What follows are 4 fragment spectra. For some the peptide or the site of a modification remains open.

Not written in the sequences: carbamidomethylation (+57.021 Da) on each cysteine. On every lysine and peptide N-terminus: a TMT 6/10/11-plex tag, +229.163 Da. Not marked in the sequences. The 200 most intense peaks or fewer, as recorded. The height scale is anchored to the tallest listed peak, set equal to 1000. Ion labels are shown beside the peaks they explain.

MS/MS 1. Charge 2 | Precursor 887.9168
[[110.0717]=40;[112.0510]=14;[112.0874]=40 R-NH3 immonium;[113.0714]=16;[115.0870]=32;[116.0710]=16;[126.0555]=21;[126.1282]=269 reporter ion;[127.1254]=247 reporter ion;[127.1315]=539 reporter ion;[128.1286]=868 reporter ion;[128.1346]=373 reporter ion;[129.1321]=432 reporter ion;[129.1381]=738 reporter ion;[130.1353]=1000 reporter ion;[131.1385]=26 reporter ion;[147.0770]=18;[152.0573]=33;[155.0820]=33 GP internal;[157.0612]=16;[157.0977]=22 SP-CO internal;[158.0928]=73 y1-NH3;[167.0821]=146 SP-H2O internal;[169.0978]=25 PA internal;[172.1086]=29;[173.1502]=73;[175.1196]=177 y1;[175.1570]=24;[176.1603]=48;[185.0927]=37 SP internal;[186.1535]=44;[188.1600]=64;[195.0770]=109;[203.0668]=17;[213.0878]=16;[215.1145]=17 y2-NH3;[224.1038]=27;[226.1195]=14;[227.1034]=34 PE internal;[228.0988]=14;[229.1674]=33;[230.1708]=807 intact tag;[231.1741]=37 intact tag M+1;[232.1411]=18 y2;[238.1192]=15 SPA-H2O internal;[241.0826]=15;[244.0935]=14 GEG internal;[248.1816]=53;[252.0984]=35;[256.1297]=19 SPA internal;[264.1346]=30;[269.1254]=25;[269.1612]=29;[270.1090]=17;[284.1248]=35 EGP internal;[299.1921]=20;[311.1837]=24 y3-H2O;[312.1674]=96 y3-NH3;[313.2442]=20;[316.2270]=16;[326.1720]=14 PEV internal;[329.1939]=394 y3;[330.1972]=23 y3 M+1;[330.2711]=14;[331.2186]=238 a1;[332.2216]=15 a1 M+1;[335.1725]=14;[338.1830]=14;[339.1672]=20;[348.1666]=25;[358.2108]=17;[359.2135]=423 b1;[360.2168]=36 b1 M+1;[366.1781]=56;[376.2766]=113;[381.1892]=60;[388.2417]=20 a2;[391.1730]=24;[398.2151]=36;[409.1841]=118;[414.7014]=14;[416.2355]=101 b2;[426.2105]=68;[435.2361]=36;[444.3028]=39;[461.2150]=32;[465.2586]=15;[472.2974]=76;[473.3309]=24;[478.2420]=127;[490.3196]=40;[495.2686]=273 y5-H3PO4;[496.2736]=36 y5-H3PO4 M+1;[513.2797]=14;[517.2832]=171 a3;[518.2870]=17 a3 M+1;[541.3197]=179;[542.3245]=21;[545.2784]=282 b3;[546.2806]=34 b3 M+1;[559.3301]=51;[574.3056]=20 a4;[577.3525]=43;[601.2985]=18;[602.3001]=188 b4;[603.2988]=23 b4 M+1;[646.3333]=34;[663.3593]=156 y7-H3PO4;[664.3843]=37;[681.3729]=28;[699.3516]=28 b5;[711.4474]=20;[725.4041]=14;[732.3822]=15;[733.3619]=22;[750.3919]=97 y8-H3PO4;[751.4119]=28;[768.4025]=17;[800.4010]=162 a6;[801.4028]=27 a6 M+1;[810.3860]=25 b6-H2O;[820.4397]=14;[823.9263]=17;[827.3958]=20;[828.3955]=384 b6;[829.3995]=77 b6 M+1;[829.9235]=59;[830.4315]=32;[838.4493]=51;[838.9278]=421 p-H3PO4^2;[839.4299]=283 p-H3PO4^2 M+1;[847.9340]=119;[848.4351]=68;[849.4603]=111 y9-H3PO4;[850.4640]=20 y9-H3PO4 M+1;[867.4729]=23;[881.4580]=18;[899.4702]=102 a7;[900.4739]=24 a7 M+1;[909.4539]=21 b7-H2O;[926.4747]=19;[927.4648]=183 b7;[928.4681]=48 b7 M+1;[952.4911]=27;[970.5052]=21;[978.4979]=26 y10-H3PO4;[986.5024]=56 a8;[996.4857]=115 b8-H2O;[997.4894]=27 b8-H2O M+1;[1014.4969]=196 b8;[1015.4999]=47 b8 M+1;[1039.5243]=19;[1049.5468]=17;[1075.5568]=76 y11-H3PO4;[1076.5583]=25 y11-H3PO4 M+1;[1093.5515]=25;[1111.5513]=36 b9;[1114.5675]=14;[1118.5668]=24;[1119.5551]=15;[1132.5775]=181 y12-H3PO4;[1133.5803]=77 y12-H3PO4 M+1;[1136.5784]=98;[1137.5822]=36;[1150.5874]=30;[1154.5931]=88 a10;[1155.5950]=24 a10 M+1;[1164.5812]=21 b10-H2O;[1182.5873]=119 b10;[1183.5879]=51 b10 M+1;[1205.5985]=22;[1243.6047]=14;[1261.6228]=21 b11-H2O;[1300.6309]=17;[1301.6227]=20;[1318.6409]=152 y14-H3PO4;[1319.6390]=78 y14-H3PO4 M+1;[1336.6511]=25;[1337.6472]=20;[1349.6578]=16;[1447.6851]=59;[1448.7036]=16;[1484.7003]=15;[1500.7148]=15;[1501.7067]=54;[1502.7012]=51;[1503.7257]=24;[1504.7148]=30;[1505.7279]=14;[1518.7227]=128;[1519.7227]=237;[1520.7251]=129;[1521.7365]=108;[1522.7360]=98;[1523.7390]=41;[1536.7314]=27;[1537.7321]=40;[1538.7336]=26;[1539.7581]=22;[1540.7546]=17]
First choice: EGEGPEVSPAPS(ph)PGR
Est. probability: 99%
Protein's organism: Mus musculus

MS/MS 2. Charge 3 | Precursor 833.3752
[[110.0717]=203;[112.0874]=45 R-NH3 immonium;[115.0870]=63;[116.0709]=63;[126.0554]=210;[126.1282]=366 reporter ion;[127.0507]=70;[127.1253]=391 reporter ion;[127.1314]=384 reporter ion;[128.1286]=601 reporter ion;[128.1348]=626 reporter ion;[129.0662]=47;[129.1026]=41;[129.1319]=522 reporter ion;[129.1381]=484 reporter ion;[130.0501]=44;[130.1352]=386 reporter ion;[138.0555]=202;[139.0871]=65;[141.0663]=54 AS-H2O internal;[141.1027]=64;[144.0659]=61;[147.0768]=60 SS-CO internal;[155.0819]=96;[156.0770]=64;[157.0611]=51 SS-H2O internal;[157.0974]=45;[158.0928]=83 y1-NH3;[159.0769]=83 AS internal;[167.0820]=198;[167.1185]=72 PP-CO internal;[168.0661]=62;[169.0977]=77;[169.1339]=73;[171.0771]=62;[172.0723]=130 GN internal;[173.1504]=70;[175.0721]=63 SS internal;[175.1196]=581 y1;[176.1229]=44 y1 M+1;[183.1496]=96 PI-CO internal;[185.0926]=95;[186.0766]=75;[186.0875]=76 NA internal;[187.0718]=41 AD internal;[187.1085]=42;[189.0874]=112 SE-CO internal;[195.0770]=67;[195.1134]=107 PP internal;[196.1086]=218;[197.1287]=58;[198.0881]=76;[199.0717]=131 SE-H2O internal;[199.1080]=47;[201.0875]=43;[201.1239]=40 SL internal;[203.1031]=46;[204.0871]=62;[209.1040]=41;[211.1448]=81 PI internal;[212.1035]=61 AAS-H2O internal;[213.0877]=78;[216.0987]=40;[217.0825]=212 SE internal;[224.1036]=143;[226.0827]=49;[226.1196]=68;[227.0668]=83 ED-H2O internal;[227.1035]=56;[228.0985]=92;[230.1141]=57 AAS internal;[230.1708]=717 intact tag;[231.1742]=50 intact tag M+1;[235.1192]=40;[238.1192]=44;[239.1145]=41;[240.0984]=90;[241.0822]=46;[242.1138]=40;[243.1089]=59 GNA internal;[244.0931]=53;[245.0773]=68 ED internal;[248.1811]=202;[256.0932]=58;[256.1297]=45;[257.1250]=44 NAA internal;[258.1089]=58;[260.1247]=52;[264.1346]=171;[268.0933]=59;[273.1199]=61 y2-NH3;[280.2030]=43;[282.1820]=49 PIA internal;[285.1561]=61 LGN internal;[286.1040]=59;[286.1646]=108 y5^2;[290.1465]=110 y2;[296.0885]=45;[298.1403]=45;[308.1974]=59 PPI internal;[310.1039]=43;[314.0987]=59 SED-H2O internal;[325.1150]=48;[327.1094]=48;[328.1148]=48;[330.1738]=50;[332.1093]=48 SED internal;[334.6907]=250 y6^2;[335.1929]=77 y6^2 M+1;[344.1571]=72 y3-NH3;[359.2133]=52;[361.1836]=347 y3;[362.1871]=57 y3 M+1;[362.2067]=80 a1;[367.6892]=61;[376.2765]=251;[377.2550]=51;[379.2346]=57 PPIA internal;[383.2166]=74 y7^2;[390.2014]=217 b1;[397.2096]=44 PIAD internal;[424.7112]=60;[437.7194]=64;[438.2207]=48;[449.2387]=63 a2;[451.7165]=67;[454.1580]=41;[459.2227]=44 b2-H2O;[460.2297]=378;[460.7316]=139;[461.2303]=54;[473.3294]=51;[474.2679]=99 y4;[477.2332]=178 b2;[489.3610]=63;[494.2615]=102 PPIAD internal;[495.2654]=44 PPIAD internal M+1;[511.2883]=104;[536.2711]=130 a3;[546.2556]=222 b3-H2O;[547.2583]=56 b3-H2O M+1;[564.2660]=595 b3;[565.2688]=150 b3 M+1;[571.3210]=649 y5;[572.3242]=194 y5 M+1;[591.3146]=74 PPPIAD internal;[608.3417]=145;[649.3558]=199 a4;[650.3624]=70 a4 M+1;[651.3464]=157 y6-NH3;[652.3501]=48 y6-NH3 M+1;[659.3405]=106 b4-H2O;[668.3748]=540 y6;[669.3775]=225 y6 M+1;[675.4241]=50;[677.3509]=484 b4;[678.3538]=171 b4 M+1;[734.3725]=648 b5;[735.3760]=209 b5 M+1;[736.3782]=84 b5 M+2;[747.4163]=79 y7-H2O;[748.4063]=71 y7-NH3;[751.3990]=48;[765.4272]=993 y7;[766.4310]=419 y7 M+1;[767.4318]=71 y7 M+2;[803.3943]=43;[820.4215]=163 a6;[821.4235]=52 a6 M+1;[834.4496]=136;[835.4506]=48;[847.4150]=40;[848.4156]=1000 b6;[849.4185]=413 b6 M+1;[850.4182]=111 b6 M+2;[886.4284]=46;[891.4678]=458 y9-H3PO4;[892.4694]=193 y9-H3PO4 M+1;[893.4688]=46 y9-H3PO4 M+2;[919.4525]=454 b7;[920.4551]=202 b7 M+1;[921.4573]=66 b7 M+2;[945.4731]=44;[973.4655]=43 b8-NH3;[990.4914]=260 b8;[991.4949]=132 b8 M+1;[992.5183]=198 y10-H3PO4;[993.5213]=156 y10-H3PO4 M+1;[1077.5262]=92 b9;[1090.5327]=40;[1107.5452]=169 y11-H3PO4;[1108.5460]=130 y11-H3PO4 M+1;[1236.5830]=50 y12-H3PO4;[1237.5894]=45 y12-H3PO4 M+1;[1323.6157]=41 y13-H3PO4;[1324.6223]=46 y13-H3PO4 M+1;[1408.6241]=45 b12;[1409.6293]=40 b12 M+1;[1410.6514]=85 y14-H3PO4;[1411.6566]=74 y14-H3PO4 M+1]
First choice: CSSLGNAASSEDTGS(ph)PPPIADR
Est. probability: 98%
Protein's organism: Mus musculus

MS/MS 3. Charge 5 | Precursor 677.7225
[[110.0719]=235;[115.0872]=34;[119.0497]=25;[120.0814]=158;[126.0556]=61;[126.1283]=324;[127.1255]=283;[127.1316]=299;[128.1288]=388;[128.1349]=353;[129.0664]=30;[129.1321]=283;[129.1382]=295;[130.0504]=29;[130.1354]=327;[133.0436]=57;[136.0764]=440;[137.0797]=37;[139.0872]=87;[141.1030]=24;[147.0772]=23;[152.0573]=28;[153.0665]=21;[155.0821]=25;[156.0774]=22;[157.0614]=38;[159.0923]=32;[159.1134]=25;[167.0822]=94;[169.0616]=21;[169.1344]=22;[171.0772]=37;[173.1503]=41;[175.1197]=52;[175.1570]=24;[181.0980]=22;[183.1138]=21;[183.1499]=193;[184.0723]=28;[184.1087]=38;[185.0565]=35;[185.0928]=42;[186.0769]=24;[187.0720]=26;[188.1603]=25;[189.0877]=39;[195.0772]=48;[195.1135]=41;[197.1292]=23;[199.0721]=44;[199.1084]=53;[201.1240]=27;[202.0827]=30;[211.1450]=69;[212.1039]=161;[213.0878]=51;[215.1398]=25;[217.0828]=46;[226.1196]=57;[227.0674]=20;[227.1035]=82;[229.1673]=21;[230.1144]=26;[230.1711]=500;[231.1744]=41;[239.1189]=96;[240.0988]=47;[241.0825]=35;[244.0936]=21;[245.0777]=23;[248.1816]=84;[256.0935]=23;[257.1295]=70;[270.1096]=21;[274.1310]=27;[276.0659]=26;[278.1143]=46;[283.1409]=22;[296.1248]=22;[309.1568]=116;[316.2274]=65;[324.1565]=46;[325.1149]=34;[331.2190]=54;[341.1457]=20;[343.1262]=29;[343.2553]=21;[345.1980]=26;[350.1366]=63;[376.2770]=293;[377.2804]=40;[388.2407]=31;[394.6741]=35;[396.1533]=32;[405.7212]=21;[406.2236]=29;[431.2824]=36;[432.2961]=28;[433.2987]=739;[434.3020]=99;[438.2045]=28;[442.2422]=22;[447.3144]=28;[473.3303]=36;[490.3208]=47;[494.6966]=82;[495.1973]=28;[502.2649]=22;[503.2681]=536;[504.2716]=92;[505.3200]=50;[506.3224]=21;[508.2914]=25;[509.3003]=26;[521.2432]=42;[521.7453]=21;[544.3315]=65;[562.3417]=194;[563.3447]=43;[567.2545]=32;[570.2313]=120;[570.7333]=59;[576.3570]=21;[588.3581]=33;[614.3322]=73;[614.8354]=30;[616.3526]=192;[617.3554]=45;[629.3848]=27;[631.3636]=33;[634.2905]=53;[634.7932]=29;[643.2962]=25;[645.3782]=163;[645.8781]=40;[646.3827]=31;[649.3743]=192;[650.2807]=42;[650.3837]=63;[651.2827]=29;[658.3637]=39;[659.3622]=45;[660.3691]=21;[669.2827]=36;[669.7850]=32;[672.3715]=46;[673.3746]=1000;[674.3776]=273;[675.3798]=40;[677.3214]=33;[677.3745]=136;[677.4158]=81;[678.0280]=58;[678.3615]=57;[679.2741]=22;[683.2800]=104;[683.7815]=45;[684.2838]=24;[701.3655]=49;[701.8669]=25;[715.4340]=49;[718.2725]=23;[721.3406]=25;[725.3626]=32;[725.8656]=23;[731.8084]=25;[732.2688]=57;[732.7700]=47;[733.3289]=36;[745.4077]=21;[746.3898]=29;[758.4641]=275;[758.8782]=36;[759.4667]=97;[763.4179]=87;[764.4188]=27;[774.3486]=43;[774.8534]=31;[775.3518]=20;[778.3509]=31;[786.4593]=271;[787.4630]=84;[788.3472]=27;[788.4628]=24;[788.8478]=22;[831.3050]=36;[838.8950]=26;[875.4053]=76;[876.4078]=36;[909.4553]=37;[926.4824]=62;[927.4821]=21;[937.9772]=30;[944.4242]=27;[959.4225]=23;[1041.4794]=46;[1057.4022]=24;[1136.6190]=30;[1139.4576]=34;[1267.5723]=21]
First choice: no peptide assigned

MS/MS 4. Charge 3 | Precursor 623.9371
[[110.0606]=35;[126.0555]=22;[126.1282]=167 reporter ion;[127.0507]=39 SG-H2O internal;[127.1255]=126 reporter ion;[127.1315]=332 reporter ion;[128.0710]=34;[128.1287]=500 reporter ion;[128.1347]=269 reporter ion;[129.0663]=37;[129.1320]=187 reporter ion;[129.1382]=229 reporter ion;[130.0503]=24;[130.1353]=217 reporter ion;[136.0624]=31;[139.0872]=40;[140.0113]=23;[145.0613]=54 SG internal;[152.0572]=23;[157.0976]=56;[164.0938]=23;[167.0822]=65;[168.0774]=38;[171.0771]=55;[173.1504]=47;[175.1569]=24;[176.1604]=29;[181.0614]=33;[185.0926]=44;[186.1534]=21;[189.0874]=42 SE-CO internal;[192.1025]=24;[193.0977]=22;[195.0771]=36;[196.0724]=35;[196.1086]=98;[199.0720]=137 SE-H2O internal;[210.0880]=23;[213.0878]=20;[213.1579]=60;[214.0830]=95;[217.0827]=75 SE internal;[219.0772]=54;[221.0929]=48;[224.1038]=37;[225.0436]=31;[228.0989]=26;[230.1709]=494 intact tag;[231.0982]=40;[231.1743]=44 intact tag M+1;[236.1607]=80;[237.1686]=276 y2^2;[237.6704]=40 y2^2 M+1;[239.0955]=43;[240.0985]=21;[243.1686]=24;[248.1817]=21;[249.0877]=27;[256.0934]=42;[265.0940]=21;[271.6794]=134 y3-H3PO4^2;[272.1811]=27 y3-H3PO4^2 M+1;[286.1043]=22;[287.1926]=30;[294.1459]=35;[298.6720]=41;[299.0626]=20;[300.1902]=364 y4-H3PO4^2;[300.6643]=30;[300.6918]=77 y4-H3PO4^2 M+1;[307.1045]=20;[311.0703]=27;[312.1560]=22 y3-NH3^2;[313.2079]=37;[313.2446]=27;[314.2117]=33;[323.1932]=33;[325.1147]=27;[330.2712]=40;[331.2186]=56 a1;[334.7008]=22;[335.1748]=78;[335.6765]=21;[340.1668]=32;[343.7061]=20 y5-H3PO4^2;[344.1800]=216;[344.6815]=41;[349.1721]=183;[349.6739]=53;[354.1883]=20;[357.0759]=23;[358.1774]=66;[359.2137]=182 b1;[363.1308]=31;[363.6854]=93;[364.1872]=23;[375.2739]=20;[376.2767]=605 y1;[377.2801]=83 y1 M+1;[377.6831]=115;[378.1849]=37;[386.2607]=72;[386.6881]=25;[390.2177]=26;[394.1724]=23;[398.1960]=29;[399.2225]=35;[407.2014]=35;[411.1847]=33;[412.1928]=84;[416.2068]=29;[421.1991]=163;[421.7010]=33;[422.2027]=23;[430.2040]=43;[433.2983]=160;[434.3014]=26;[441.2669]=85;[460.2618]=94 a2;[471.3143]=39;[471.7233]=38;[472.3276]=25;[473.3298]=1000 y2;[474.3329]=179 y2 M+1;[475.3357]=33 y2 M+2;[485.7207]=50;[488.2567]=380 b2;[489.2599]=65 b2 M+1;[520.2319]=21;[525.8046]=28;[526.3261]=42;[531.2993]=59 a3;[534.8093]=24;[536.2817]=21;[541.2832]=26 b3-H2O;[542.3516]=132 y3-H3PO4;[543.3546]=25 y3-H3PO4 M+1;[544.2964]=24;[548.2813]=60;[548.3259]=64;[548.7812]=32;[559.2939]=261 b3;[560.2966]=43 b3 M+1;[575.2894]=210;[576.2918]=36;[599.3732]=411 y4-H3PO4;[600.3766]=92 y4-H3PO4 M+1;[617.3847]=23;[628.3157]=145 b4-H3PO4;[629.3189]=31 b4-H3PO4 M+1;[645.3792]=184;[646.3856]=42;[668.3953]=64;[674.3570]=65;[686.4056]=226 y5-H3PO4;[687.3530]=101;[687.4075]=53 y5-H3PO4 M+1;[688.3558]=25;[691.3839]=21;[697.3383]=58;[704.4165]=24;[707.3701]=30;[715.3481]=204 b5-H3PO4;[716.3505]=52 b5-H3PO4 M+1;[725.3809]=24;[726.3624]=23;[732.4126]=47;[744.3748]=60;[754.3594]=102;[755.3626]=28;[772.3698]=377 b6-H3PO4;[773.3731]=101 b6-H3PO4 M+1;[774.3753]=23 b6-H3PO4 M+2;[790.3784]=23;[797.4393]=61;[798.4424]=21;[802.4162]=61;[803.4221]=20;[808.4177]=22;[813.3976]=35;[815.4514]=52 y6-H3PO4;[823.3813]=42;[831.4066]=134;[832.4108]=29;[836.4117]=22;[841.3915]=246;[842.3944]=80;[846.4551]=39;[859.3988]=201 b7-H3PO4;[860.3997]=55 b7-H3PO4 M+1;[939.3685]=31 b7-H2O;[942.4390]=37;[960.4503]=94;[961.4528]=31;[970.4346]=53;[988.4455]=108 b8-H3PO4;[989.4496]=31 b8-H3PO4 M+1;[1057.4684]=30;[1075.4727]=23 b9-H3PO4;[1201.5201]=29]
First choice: EEAS(ph)SGSESGS(ph)PK
Est. probability: 65%
Next best: EEASS(ph)GSESGS(ph)PK (prob. 30%)
Protein's organism: Mus musculus

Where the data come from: The origin of the sample is Mus musculus. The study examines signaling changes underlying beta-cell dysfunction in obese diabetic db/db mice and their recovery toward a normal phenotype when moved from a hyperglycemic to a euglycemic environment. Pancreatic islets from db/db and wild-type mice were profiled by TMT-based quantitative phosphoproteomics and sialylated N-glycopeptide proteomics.